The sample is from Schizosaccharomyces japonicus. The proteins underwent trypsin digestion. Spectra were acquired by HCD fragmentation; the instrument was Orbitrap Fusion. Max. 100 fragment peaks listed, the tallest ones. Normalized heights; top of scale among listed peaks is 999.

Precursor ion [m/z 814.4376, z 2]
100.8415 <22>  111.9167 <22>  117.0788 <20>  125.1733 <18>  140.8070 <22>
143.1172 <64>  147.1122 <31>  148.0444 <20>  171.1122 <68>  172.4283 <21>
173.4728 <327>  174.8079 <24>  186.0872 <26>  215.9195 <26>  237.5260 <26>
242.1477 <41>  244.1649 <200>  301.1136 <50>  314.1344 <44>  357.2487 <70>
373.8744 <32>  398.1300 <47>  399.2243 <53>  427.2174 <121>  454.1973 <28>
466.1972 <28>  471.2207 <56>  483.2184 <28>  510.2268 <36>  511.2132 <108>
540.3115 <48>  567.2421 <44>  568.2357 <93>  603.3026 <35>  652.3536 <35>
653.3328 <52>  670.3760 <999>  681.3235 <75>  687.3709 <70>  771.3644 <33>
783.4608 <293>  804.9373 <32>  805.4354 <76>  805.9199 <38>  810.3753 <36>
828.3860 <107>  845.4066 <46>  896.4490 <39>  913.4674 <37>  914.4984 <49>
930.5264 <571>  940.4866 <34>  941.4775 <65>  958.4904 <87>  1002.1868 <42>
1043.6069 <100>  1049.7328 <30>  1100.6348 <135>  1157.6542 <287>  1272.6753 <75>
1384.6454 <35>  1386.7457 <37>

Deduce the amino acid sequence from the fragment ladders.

Precursor record: m/z 814.4376 | charge 2+ | neutral mass 1626.861 Da.

y ladder (C-terminus first), start = water + proton (19.018):
y1 147.1122: +128.0944 = K
y2 244.1649: +97.0527 = P
y3 357.2487: +113.0838 = L/I
y? 670.3760: +313.1273 = an unresolved gap
y? 783.4608: +113.0848 = L/I
y? 930.5264: +147.0656 = F
y? 1043.6069: +113.0805 = L/I
y? 1100.6348: +57.0279 = G
y? 1157.6542: +57.0194 = G
y? 1272.6753: +115.0211 = D
Gap from the last y ion to MH+: 355.19 = an unresolved gap

b series (read from the N-terminus; start 1.007, a proton):
b2 171.1122: +170.1049 = a gap, perhaps A + V, or G + L/I
b3 242.1477: +71.0355 = A
b5 471.2207: +229.0730 = a gap, perhaps D + N
b? 845.4066: +374.1859 = an unresolved gap
b? 958.4904: +113.0838 = L/I

b 242.1477 plus y 1272.6753 differs from the neutral mass plus two protons by 114.05 = N

From these steps alone: (170.1049 Da)ANDGGLFL(313.1273 Da)LPK. L stands for leucine or isoleucine, which have the same mass.

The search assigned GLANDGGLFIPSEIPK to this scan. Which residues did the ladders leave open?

Gap 170.1049 -> GL (170.106)
Gap 313.1273 -> PSE (313.127)
Whole peptide: calculated 1626.862 Da, measured 1626.861.

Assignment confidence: firm
What each peak is: 147.1122: y1 | 244.1649: y2 | 357.2487: y3 | 670.3760: y6 | 783.4608: y7 | 930.5264: y8 | 1043.6069: y9 | 1100.6348: y10 | 1157.6542: y11 | 1272.6753: y12 | 1386.7457: y13 | 171.1122: b2 | 242.1477: b3 | 471.2207: b5 | 845.4066: b9 | 958.4904: b10 | 652.3536: y6-H2O | 454.1973: b5-NH3 | 510.2268: b6-H2O | 511.2132: b6-NH3 | 567.2421: b7-H2O | 568.2357: b7-NH3 | 681.3235: b8-NH3 | 828.3860: b9-NH3 | 940.4866: b10-H2O | 941.4775: b10-NH3 | 143.1172: a2 | 805.4354: prec-H2O 2+ | 805.9199: prec-NH3 2+ | 186.0872: internal AN | 301.1136: internal AND | 314.1344: internal PSE | 427.2174: internal IPSE